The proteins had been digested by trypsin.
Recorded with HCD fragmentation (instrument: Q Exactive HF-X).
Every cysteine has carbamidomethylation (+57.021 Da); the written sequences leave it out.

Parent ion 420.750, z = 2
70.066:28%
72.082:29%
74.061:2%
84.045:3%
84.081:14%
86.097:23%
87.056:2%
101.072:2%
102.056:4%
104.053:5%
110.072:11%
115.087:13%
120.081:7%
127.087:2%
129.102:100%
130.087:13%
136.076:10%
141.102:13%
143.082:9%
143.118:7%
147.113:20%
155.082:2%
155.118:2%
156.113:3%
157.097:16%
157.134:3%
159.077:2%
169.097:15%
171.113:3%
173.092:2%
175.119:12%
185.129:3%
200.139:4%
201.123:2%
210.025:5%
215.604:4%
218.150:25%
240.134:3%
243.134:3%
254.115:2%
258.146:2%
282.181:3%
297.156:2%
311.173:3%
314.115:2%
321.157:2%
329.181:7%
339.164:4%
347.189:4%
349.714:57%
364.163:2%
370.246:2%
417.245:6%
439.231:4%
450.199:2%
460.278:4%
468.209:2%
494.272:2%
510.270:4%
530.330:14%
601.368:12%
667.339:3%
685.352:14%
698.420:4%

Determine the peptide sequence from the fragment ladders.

Precursor (2+) at m/z 420.750: neutral mass 839.485 Da.

Start at 19.018 (water plus a proton) and follow the y series from the C-terminus:
y1 147.113: +128.095 = K
y2 218.150: +71.037 = A
y4 417.245: +199.095 = a gap that fits A + Q (order open)
y5 530.330: +113.085 = L/I
y6 601.368: +71.038 = A
y7 698.420: +97.052 = P
From the end of the y ladder to the whole peptide (MH+): 142.07 = a gap consistent with A + A

b series (read from the N-terminus; start 1.007, a proton):
b2 143.082: +142.075 = a gap consistent with A + A
b3 240.134: +97.052 = P
b4 311.173: +71.039 = A

Putting the steps together: <gap 142.075>PAL<gap 199.095>AK. This is not a full sequence. L = Leu or Ile.

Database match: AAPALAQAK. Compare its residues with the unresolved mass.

AA accounts for the 142.075 gap (calc. 142.074).
AQ accounts for the 199.095 gap (calc. 199.096).
Total: 839.487 Da calculated, 839.485 Da from the precursor.

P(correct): 0.99
Explained peaks:
y1-H2O	129.102
y7++	349.714
P immonium	70.066
y2	218.150
L/I immonium	86.097
y1	147.113
internal AP	169.097
y5	530.330
K-NH3 immonium	84.081
a2	115.087
y1-NH3	130.087
internal AP-CO	141.102
y6	601.368
b2	143.082
y3-NH3	329.181
y4	417.245
y2-H2O	200.139
y7	698.420
Q-NH3 immonium	84.045
internal PAL	282.181
b3	240.134
internal AL-CO	157.134
internal AL	185.129
b4	311.173
Q immonium	101.072
y2-NH3	201.123